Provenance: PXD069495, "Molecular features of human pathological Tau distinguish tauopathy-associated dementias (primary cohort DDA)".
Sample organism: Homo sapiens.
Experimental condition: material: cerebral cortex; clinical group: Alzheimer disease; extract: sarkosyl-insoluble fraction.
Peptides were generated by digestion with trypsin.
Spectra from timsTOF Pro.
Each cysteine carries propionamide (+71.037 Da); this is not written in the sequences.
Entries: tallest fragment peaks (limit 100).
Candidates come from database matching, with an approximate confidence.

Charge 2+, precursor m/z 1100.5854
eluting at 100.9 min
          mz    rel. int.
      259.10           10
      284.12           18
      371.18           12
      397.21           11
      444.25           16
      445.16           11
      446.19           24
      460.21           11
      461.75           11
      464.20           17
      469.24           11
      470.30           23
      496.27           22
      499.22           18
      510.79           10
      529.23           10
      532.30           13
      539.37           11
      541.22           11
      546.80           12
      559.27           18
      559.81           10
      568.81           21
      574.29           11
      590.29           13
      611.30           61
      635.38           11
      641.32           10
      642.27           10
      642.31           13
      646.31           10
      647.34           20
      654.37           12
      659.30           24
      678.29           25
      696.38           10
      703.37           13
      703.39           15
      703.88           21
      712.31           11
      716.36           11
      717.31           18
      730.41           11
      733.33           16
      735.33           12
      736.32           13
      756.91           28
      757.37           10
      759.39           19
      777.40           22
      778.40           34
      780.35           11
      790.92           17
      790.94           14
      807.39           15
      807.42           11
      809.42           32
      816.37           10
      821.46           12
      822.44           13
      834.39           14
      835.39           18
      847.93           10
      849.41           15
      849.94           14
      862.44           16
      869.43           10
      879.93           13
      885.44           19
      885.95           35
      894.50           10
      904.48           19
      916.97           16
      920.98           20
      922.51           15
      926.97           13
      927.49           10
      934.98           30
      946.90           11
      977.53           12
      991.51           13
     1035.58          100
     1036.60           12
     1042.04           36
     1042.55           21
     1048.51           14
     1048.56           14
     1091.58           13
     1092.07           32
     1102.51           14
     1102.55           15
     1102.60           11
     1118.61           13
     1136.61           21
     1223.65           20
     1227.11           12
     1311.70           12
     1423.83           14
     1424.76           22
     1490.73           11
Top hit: IPADVDPLTITSSLSSDGVLTV
Estimated confidence: 90%
Not ruled out: none
Modified residues: none
Elemental formula: C96H162N22O36
Calculated monoisotopic mass: 2199.1522 Da
Precursor mass error: +1.8 ppm
Backbone bonds with an ion: 9 of 21
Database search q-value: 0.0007
Source protein: Alpha-crystallin B chain (CRYAB, P02511)
Residues: 124-145
Taxon: Homo sapiens
Observed mass: 2199.156 Da
Cleavage: one end was not made by the enzyme
Order taken from the database: I1-D4, P7-L8, S13-L14, S15-V22
Fragment assignments: 777.40 is y8, 977.53 is y10, 397.21 is b4, 496.27 is b5, 611.30 is b6, 821.46 is b8, 922.51 is b9, 1035.58 is b10, 1136.61 is b11, 1223.65 is b12, 470.30 is y5-H2O, 759.39 is y8-H2O, 904.48 is b9-H2O, 1118.61 is b11-H2O, 894.50 is a9, 1091.58 is p-H2O^2+, 1092.07 is p-NH3^2+, 284.12 is int PAD